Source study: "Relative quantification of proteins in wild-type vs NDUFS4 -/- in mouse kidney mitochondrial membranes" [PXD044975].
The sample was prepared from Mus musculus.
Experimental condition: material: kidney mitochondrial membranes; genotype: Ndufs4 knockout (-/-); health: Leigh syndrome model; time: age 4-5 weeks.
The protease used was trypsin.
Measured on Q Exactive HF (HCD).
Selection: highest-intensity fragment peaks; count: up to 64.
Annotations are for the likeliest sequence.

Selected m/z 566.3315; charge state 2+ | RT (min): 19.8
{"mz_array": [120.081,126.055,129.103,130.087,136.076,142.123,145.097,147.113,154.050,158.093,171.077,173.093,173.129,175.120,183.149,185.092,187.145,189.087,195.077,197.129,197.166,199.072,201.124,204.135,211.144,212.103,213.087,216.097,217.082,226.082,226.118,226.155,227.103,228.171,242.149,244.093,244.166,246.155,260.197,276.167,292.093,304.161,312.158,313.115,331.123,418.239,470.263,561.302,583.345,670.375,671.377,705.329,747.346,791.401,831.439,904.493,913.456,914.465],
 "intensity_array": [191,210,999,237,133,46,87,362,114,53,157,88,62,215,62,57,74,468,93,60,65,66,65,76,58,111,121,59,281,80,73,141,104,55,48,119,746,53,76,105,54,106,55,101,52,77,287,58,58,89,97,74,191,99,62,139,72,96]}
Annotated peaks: 147.113 (y1 +K), 204.135 (y2 +G), 561.302 (y7), 791.401 (y9 +MV), 904.493 (y10 +I), 228.171 (b2 +KV), 129.103 (y1-H2O), 130.087 (y1-NH3), 211.144 (b2-NH3)
Peptide call: KVIMVGSGGVGK
Certainty: 85%
Also possible: none found
Modifications: none; Precursor error: +0.2 ppm; Intensity explained: 26%; Bonds covered: 5 of 11; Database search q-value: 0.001; Stretches of unproven order: K1-V2, M4-V5, G6-V10